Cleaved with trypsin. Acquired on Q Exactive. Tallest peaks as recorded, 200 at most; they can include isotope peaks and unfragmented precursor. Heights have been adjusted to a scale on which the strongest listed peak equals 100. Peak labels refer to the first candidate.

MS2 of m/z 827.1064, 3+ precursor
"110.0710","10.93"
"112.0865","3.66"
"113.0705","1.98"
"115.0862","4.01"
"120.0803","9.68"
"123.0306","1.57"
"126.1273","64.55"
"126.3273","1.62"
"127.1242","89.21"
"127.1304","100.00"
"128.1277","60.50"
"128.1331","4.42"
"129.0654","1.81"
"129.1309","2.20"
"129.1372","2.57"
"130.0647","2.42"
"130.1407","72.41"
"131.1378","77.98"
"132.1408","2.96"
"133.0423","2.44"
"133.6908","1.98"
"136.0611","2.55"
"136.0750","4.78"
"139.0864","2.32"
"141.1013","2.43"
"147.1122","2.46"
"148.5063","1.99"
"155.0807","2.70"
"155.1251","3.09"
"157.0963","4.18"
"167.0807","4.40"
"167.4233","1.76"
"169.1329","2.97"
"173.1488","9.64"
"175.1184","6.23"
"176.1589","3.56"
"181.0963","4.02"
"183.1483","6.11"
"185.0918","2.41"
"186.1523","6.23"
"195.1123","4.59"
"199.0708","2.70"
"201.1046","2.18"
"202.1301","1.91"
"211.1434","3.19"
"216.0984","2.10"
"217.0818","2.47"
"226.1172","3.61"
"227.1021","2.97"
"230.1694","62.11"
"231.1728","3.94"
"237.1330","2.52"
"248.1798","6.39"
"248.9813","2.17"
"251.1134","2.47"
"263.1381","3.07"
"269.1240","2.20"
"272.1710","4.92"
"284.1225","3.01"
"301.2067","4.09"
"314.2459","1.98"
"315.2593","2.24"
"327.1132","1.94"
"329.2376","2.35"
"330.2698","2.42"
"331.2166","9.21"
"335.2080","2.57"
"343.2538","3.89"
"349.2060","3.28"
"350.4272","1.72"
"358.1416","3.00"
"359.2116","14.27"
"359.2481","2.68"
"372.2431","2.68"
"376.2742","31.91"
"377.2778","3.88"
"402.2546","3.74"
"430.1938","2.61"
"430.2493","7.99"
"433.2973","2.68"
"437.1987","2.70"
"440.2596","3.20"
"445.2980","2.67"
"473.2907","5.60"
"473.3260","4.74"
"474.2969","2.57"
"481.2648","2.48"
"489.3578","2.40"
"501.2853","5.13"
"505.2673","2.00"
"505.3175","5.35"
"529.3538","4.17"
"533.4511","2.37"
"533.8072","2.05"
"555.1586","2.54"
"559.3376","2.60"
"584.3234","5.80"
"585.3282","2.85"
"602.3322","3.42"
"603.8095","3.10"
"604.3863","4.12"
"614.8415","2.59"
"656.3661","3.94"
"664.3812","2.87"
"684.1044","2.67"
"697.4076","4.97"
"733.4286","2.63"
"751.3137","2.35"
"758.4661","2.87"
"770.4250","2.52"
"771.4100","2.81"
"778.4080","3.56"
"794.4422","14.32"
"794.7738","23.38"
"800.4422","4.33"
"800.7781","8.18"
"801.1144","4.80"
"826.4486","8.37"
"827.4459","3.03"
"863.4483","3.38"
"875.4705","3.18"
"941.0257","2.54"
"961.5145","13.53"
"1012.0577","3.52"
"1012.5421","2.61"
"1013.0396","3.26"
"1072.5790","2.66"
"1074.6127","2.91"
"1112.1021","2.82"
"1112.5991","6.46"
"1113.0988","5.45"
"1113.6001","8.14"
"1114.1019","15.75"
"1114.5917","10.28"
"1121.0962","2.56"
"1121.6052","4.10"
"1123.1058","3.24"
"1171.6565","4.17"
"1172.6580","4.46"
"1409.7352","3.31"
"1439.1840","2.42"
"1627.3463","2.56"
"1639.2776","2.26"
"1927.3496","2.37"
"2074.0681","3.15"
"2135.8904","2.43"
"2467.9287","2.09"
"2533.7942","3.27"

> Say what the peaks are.
y1	376.2742
y2	505.3175
y3	604.3863
y4	733.4286
y6	961.5145
y6++	481.2648
y7	1074.6127
y8	1171.6565
y9++	664.3812
b1	359.2116
b2	430.2493
b3	501.2853
y1-NH3	359.2481
y14-H3PO4++	941.0257
y16-H3PO4++	1012.0577
b4-H3PO4	584.3234
b5-H3PO4	697.4076
a1	331.2166
a2	402.2546
a3	473.2907
prec-H3PO4+++	794.4422
int PME	358.1416
imm(R-NH3)	112.0865
cleaved tag	230.1694
reporter ion	126.1273
reporter ion	127.1242
reporter ion	127.1304
reporter ion	128.1277
reporter ion	128.1331
reporter ion	129.1309
reporter ion	129.1372
reporter ion	130.1407
reporter ion	131.1378
reporter ion iso1	132.1408
cleaved tag iso1	231.1728
y1 iso1	377.2778
a3 iso1	474.2969
b4-H3PO4 iso1	585.3282
prec-H3PO4+++ iso1	794.7738
y8 iso1	1172.6580

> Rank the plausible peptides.
(+229.16)-EAAT(+79.97)LEVERPLPMEVEK(+229.16), 0.90